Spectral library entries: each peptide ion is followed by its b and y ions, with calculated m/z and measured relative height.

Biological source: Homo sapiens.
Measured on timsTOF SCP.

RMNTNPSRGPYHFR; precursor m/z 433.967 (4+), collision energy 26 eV
BEGIN PEAKS
288.149=0.37 "b2"
357.671=0.60 "b6^2+"
402.192=0.62 "b3"
459.246=0.45 "y3"
503.239=0.91 "b4"
507.749=1.00 "b9^2+"
558.789=0.91 "y9^2+"
615.810=0.69 "y10^2+"
622.310=0.32 "y4"
776.384=0.23 "y6"
END PEAKS

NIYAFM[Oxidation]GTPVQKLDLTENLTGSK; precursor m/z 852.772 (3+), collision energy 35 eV
BEGIN PEAKS
228.134=0.41 "b2"
391.198=0.42 "b3"
392.214=0.30 "y4"
462.235=0.39 "b4"
609.303=0.49 "b5"
619.341=0.41 "y6"
659.864=0.45 "y12^2+"
740.387=0.46 "b13^2+"
748.384=0.52 "y7"
756.339=0.52 "b6"
797.900=0.45 "b14^2+"
813.360=0.34 "b7"
821.954=0.28 "y15^2+"
849.431=0.29 "y8"
854.442=0.35 "b15^2+"
900.989=1.00 "y17^2+"
914.408=0.22 "b8"
962.515=0.15 "y9"
974.506=0.36 "y18^2+"
1048.041=0.41 "y19^2+"
1077.542=0.37 "y10"
1083.559=0.26 "y20^2+"
1165.091=0.40 "y21^2+"
1190.626=0.35 "y11"
END PEAKS

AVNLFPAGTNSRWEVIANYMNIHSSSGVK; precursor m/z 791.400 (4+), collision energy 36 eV
BEGIN PEAKS
285.156=0.73 "b3"
390.235=0.81 "y4"
398.240=0.55 "b4"
477.267=0.71 "y5"
530.266=1.00 "y10^2+"
545.308=0.33 "b5"
564.299=0.51 "y6"
611.798=0.61 "y11^2+"
701.358=0.45 "y7"
814.442=0.54 "y8"
985.510=0.77 "b10"
1059.525=0.55 "y10"
1089.542=0.34 "y19^2+"
1225.598=0.71 "y22^2+"
END PEAKS

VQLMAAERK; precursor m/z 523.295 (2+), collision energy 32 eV
BEGIN PEAKS
228.134=0.40 "b2"
341.218=0.45 "b3"
432.257=0.31 "y3"
472.259=0.38 "b4"
503.294=0.47 "y4"
543.296=0.35 "b5"
574.331=0.62 "y5"
705.371=0.75 "y6"
818.455=1.00 "y7"
946.514=0.37 "y8"
END PEAKS

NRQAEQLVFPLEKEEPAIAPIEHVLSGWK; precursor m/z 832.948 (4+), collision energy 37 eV
BEGIN PEAKS
271.151=0.35 "b2"
364.178=0.76 "b6^2+"
420.720=1.00 "b7^2+"
470.247=0.87 "b4"
470.254=0.42 "b8^2+"
477.246=0.55 "y4"
478.253=0.70 "y8^2+"
543.788=0.42 "b9^2+"
583.322=0.59 "y10^2+"
590.330=0.70 "y5"
592.315=0.51 "b10^2+"
618.840=0.59 "y11^2+"
689.398=0.40 "y6"
727.348=0.24 "b6"
826.457=0.12 "y7"
840.432=0.31 "b7"
906.468=0.40 "b15^2+"
939.501=0.51 "b8"
955.500=0.56 "y8"
990.513=0.53 "b17^2+"
1047.055=0.52 "b18^2+"
1068.584=0.63 "y9"
1082.573=0.53 "b19^2+"
1086.569=0.45 "b9"
END PEAKS

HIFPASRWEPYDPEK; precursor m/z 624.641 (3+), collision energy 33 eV
BEGIN PEAKS
251.150=0.26 "b2"
373.208=1.00 "y3"
398.219=0.49 "b3"
488.235=0.33 "y4"
562.785=0.36 "b9^2+"
566.309=0.12 "b5"
611.312=0.22 "b10^2+"
651.298=0.23 "y5"
692.844=0.28 "b11^2+"
737.852=0.31 "y12^2+"
748.351=0.27 "y6"
750.357=0.19 "b12^2+"
811.386=0.44 "y13^2+"
863.405=0.26 "b14^2+"
867.928=0.24 "y14^2+"
877.394=0.28 "y7"
END PEAKS

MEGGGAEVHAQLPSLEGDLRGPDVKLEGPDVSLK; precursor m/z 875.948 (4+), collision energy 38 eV
BEGIN PEAKS
261.090=0.52 "b2"
318.112=0.82 "b3"
347.229=0.52 "y3"
434.685=0.48 "b9^2+"
446.297=0.17 "y4"
470.203=0.76 "b10^2+"
503.192=0.60 "b6"
592.848=1.00 "y11^2+"
632.234=0.21 "b7"
715.398=0.39 "y7"
803.880=0.69 "b16^2+"
861.991=0.74 "y16^2+"
957.525=0.26 "y9"
1012.537=0.66 "y19^2+"
1067.458=0.73 "b11"
1159.047=0.77 "b23^2+"
1161.121=0.88 "y22^2+"
END PEAKS

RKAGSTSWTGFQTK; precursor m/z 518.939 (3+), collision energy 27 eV
BEGIN PEAKS
301.174=0.54 "b6^2+"
341.182=0.53 "y6^2+"
344.690=0.78 "b7^2+"
356.240=0.39 "b3"
376.219=0.34 "y3"
413.262=0.33 "b4"
434.222=0.56 "y7^2+"
437.730=0.40 "b8^2+"
488.254=0.43 "b9^2+"
500.294=0.40 "b5"
516.765=0.36 "b10^2+"
523.287=0.28 "y4"
528.261=0.44 "y9^2+"
580.309=1.00 "y5"
601.342=0.49 "b6"
654.328=0.39 "b12^2+"
681.357=0.57 "y6"
688.374=0.28 "b7"
867.436=0.48 "y7"
874.453=0.34 "b8"
954.468=0.20 "y8"
END PEAKS

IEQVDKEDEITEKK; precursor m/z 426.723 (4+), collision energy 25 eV
BEGIN PEAKS
275.208=0.15 "y2"
371.193=0.76 "b3"
404.250=0.65 "y3"
505.298=0.71 "y4"
560.298=0.90 "y9^2+"
617.812=0.69 "y10^2+"
618.382=0.46 "y5"
747.425=0.48 "y6"
779.386=1.00 "b13^2+"
862.452=0.41 "y7"
END PEAKS

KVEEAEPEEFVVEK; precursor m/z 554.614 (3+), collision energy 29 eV
BEGIN PEAKS
276.155=0.55 "y2"
357.213=0.21 "b3"
375.224=0.35 "y3"
474.292=0.30 "y4"
486.256=0.19 "b4"
488.753=0.29 "y8^2+"
553.274=0.24 "y9^2+"
557.293=0.42 "b5"
594.775=0.37 "b10^2+"
621.361=0.54 "y5"
686.336=1.00 "b6"
750.403=0.33 "y6"
783.388=0.18 "b7"
879.446=0.57 "y7"
912.431=0.27 "b8"
976.499=0.23 "y8"
1041.474=0.21 "b9"
1188.542=0.20 "b10"
END PEAKS

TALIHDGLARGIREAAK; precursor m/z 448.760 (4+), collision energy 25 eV
BEGIN PEAKS
286.176=0.76 "b3"
326.177=0.15 "b6^2+"
411.229=0.76 "b8^2+"
418.230=0.95 "y4"
571.344=0.76 "y11^2+"
628.857=0.99 "y12^2+"
697.387=1.00 "y13^2+"
744.436=0.46 "y7"
753.929=0.84 "y14^2+"
END PEAKS

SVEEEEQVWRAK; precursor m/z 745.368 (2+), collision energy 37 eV
BEGIN PEAKS
374.251=1.00 "y3"
445.193=0.37 "b4"
560.330=0.66 "y4"
659.399=0.68 "y5"
787.457=0.62 "y6"
916.500=0.51 "y7"
930.405=0.36 "b8"
1045.542=0.55 "y8"
1116.484=0.34 "b9"
1174.585=0.18 "y9"
1303.628=0.30 "y10"
END PEAKS

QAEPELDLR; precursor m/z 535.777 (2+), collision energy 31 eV
BEGIN PEAKS
288.203=0.68 "y2"
329.146=0.23 "b3"
403.230=0.65 "y3"
516.314=0.41 "y4"
645.357=0.31 "y5"
742.409=1.00 "y6"
871.452=0.47 "y7"
896.436=0.25 "b8"
942.489=0.29 "y8"
END PEAKS